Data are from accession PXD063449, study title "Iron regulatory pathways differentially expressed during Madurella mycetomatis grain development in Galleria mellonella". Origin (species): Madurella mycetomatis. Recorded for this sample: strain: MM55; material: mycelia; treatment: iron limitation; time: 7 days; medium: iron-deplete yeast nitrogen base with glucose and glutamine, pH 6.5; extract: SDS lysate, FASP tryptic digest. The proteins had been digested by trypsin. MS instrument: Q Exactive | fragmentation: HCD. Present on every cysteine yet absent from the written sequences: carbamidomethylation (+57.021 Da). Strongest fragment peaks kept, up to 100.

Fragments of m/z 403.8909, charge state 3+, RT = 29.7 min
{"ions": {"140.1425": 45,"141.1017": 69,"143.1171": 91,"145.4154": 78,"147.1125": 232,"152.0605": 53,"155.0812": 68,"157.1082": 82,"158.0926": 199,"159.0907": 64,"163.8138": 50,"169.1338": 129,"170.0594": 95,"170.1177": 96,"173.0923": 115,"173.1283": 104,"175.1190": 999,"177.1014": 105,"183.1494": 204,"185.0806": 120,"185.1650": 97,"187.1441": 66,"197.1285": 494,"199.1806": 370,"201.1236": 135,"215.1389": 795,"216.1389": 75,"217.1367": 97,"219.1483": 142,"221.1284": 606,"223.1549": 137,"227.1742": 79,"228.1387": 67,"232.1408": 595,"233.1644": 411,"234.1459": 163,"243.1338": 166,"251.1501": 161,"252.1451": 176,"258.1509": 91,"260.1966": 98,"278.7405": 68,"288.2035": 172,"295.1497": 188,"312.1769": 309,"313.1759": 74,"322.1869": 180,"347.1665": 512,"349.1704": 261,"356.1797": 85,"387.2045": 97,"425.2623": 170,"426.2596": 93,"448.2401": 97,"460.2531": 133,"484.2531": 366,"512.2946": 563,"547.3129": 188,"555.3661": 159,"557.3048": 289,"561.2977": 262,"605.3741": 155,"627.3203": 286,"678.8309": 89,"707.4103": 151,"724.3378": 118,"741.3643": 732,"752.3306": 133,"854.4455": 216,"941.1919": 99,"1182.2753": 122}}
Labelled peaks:
ion	m/z
y1	175.12
y2	312.18
y3	425.26
y4	512.29
y5	627.32
y6	741.36
y7	854.45
b2	227.17
y1-H2O	157.11
y1-NH3	158.09
y2-NH3	295.15
y6-NH3	724.34
a2	199.18
Rank 1: LLEINDSIHR
Reliability: very high, 99%
Modifications: none | Elemental formula: C52H88N16O17 | Calculated monoisotopic mass: 1208.6513 Da | Error: -0.4 ppm | Share of listed intensity explained: 30% | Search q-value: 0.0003 | Source protein: ADP-ribosylation factor-binding protein GGA2 (MMYC01_201335, A0A175WFU2)